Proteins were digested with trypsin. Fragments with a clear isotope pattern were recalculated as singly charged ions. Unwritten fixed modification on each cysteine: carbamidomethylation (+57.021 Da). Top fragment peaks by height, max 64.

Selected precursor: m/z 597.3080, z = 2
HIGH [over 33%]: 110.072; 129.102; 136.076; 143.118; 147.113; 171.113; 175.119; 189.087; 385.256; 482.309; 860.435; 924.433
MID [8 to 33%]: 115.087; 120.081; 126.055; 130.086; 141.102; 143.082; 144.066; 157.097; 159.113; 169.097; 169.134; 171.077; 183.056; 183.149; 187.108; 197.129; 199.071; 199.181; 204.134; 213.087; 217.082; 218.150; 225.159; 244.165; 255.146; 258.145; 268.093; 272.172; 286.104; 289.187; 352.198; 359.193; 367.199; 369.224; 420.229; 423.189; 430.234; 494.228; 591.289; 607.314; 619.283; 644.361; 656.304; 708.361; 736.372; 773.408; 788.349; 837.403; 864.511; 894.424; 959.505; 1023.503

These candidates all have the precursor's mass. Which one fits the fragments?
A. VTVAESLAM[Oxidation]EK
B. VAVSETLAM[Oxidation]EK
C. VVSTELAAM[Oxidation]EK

B, peptide VAVSETLAM[Oxidation]EK.

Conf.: high
Assigned peaks: 129.102 y1-H2O | 130.086 y1-NH3 | 143.118 a2 | 147.113 y1 | 171.113 b2 | 258.145 y2-H2O | 359.193 y3-CH4SO | 423.189 y3 | 494.228 y4 | 607.314 y5 | 644.361 y6-CH4SO | 708.361 y6 | 773.408 y7-CH4SO | 837.403 y7 | 860.435 y8-CH4SO | 924.433 y8 | 959.505 y9-CH4SO | 1023.503 y9